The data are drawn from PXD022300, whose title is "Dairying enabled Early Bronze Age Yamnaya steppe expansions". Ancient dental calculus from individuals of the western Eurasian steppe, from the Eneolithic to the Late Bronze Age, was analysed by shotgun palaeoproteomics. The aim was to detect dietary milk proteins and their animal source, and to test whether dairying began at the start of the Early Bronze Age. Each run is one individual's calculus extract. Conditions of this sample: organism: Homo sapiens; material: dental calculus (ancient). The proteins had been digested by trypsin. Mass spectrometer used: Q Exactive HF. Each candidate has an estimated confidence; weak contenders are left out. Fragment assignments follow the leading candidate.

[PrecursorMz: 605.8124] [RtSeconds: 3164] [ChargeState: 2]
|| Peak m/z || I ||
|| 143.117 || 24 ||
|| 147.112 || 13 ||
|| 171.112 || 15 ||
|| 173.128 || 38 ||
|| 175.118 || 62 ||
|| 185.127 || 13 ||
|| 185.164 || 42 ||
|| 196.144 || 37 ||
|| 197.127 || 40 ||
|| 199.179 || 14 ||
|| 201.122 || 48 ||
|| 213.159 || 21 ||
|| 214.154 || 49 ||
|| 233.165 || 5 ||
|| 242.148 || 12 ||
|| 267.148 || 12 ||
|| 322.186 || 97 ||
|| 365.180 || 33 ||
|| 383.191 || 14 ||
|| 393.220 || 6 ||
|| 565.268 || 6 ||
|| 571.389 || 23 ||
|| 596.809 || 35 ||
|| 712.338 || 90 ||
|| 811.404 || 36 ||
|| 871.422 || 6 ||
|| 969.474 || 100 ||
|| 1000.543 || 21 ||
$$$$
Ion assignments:
- 175.118: y1 +R
- 322.186: y2 +F
- 565.268: y4 +QD
- 712.338: y5 +F
- 811.404: y6 +V
- 969.474: y8 +GT
- 242.148: b2 +QI
- 383.191: b4-17
- 871.422: b8-18
- 214.154: a2
- 596.809: prec-18^2+
- 143.117: int IG-28
- 171.112: int IG
- 173.128: int TV-28
- 201.122: int TV
Candidate sequences:
1) QIGTVFQDFR: confident
Modifications: none
Mass error: -3.3 ppm
Intensity explained: 69%
Backbone bonds with an ion: 6 of 9
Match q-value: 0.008